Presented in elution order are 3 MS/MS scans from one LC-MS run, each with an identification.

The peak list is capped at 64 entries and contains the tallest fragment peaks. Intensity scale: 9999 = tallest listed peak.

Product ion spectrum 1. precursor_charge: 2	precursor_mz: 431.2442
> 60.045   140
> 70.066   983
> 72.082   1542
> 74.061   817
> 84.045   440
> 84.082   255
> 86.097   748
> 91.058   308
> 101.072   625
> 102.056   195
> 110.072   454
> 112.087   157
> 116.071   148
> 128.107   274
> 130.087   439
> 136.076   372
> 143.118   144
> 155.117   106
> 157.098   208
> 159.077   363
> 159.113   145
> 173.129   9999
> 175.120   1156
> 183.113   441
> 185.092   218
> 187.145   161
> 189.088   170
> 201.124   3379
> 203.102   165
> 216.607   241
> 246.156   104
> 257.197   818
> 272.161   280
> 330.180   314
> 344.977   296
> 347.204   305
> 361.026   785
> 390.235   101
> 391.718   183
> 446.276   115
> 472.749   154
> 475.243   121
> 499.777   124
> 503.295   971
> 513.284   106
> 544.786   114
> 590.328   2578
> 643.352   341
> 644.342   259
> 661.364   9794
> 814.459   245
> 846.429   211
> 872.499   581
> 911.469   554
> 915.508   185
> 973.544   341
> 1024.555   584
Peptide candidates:
- TVASGVTAR, high, 98%
Error: +2.6 ppm | Intensity explained: 73% | Cleavages seen: 7 of 8
Annotation: 175.120 y1 +R, 246.156 y2 +A, 347.204 y3 +T, 446.276 y4 +V, 503.295 y5 +G, 590.328 y6 +S, 661.364 y7 +A, 201.124 b2 +TV, 272.161 b3 +A, 330.180 y3-NH3, 643.352 y7-H2O, 644.342 y7-NH3, 183.113 b2-H2O, 74.061 a1, 173.129 a2, 157.098 GV internal, 159.077 AS internal, 60.045 imm(S), 72.082 imm(V), 112.087 imm(R-NH3)

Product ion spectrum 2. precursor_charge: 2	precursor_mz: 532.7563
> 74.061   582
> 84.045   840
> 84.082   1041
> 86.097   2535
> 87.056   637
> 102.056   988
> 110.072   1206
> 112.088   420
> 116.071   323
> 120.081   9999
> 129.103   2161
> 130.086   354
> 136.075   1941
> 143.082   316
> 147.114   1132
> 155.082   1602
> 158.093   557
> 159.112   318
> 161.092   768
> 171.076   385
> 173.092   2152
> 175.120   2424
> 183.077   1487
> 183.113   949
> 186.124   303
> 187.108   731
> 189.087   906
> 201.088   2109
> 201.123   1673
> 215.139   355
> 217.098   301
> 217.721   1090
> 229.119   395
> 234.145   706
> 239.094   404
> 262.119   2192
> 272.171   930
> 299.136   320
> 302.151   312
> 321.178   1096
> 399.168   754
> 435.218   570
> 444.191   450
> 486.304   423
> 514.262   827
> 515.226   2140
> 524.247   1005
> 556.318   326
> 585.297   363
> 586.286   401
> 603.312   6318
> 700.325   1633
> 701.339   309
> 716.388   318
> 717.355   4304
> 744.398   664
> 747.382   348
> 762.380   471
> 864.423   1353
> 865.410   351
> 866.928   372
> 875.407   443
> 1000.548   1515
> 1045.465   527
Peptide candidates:
- EAFNAPNSSK, high, 98%
Error: +4.3 ppm | Intensity explained: 62% | Cleavages seen: 7 of 9
Annotation: 147.114 y1 +K, 234.145 y2 +S, 321.178 y3 +S, 435.218 y4 +N, 603.312 y6 +AP, 717.355 y7 +N, 864.423 y8 +F, 201.088 b2 +EA, 129.103 y1-H2O, 130.086 y1-NH3, 514.262 y5-H2O, 585.297 y6-H2O, 586.286 y6-NH3, 700.325 y7-NH3, 183.077 b2-H2O, 444.191 b4-H2O, 515.226 b5-H2O, 102.056 a1, 173.092 a2, 524.247 parent-NH3^2, 262.119 FN internal, 299.136 PNS internal, 84.045 imm(E-H2O), 84.082 imm(K-NH3), 87.056 imm(N), 120.081 imm(F)

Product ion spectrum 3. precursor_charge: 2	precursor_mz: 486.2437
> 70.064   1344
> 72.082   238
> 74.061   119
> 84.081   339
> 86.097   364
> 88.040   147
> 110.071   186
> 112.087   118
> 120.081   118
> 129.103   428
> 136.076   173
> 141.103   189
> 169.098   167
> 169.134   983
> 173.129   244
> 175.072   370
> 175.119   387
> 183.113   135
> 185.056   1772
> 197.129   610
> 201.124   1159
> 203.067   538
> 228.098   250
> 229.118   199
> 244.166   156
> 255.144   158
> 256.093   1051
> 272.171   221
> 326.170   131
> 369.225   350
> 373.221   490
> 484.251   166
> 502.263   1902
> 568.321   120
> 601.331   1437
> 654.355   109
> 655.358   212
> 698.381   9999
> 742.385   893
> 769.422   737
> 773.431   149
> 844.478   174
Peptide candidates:
- DSAPVETPR, high, 99%
Error: +0.9 ppm | Intensity explained: 85% | Cleavages seen: 7 of 8
Annotation: 175.119 y1 +R, 272.171 y2 +P, 373.221 y3 +T, 502.263 y4 +E, 601.331 y5 +V, 698.381 y6 +P, 769.422 y7 +A, 203.067 b2 +DS, 255.144 y2-NH3, 484.251 y4-H2O, 185.056 b2-H2O, 256.093 b3-H2O, 88.040 a1, 175.072 a2, 141.103 AP-CO internal, 169.098 AP internal, 169.134 PV-CO internal, 197.129 PV internal, 201.124 VE-CO internal, 229.118 VE internal, 326.170 PVE internal, 70.064 imm(P), 72.082 imm(V), 74.061 imm(T), 112.087 imm(R-NH3)

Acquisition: Derived from Homo sapiens. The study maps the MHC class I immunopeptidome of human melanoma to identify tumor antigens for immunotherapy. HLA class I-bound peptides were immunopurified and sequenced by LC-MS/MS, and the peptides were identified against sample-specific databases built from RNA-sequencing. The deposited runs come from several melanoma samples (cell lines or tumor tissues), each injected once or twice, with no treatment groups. The peptides were measured without protease digestion. Mass spectrometer: orbitrap.